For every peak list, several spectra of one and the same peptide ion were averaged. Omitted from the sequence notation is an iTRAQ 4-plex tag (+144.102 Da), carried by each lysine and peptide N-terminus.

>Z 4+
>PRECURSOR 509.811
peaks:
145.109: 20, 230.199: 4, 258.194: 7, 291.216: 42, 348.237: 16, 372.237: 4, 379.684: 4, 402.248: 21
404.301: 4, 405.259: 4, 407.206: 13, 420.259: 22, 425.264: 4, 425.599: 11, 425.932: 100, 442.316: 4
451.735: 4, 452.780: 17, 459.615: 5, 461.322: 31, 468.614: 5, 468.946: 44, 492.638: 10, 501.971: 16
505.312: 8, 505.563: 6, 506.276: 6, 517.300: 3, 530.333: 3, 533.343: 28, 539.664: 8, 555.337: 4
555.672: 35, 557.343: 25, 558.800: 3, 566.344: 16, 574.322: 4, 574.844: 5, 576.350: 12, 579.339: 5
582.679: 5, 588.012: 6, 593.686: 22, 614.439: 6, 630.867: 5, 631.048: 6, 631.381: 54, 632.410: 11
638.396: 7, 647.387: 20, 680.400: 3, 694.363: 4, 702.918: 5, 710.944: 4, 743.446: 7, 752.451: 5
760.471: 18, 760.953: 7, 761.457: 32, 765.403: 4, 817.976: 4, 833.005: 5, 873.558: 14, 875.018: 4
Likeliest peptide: LNPFKKDEVIEK (99%)
Formula: C83[13C]12H158N20[15N]4O24
Theoretical neutral mass: 2035.2165 Da
Matched intensity: 56%
Cleavages seen: 9 of 11
Peak labels:
tag ion 145.109
a1 230.199
b1 258.194
y1 291.216
b2 372.237
y2-H2O 402.248
y2 420.259
b7³⁺ 425.932
b8³⁺ 468.946
b9³⁺ 501.971
parent-H2O⁴⁺ 505.312
parent-H2O⁴⁺ isotope 505.563
y3 533.343
b10³⁺ 539.664
y10³⁺ 555.672
y7²⁺ 574.844
b11³⁺ 582.679
y11³⁺ 593.686
y4 632.410
b7²⁺ 638.396
b8²⁺ 702.918
y8²⁺ 710.944
y5-H2O 743.446
b9²⁺ 752.451
y5 761.457
y10²⁺ 833.005

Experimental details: The sample was taken from Plasmodium falciparum. Frag. method: HCD.